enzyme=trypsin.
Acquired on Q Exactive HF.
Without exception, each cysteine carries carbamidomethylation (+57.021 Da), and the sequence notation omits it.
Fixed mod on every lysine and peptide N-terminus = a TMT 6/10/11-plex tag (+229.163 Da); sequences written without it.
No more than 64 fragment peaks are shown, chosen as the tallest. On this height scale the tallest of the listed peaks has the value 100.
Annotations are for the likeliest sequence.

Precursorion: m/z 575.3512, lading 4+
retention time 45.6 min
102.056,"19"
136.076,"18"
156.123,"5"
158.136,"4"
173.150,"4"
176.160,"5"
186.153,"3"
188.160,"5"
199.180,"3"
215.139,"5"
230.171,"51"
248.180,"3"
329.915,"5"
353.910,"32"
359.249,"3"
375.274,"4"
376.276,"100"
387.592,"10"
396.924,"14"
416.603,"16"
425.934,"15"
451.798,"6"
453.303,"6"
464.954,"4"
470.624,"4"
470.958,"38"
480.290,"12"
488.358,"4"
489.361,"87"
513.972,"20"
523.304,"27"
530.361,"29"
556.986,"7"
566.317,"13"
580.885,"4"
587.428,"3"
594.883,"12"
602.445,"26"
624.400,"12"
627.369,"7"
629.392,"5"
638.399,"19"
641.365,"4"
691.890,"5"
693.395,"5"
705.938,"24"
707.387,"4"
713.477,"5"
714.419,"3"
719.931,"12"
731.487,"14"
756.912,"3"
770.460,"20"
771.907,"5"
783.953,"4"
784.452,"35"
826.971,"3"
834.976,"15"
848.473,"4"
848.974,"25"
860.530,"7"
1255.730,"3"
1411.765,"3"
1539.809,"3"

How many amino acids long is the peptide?
11 residues in total.

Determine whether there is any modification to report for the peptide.
No reportable modification.

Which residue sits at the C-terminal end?
It is lysine (K).

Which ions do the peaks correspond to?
{"imm(E)": 102.056, "imm(Y)": 136.076, "intact tag": 230.171, "b3³⁺": 353.910, "y1-NH3": 359.249, "y1": 376.276, "b4³⁺": 396.924, "b5³⁺": 425.934, "b6³⁺": 480.290, "y2": 489.361, "b7³⁺": 523.304, "b3²⁺": 530.361, "b8³⁺": 566.317, "b1": 587.428, "b4²⁺": 594.883, "y3": 602.445, "b5-H2O²⁺": 629.392, "b5²⁺": 638.399, "y4-H2O": 713.477, "b6²⁺": 719.931, "y4": 731.487, "b7²⁺": 784.452, "b8²⁺": 848.974, "y5": 860.530}

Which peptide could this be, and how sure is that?
#1 KKDESYEELLK - 0.99

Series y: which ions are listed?
y1, y2, y3, y4 and y5.

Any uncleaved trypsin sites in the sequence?
After K1 and K2; 2 in total.

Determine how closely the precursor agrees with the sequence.
Theory gives m/z 575.3486; the error is then +4.5 ppm.